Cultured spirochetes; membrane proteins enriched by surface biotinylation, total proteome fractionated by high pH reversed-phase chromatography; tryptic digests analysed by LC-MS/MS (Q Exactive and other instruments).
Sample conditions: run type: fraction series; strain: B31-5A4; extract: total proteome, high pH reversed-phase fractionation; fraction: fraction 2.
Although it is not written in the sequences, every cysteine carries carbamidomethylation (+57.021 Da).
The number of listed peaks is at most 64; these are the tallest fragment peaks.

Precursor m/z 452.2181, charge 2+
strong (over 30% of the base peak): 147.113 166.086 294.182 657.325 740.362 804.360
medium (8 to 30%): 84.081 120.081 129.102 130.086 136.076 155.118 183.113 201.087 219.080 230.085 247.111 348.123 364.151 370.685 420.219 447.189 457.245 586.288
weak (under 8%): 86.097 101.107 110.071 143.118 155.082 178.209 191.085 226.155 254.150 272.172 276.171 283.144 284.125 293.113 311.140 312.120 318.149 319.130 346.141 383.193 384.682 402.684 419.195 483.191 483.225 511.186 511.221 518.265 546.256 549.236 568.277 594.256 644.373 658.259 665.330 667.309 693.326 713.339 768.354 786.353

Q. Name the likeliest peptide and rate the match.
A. VM[+15.9949]AEYFK
Probability: 99%
Alternatives: n/a

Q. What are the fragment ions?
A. 147.11 y1 +K; 294.18 y2 +F; 457.25 y3 +Y; 586.29 y4 +E; 657.33 y5 +A; 804.36 y6 +M[+15.9949]; 402.68 y6 2+; 247.11 b2 +VM[+15.9949]; 318.15 b3 +A; 447.19 b4 +E; 129.10 y1-H2O; 130.09 y1-NH3; 276.17 y2-H2O; 568.28 y4-H2O; 740.36 y6-CH4SO; 786.35 y6-H2O; 370.69 y6-CH4SO 2+; 183.11 b2-CH4SO; 254.15 b3-CH4SO; 383.19 b4-CH4SO; 546.26 b5-CH4SO; 693.33 b6-CH4SO; 419.20 a4; 420.22 prec-CH4SO 2+; 191.09 int M[+15.9949]A-CO; 201.09 int AE; 219.08 int M[+15.9949]A; 283.14 int YF-CO; 293.11 int EY; 311.14 int YF; 346.14 int AEY-H2O; 348.12 int M[+15.9949]AE; 364.15 int AEY; 511.19 int M[+15.9949]AEY; 511.22 int AEYF; 84.08 imm(K-NH3); 101.11 imm(K); 120.08 imm(F); 136.08 imm(Y)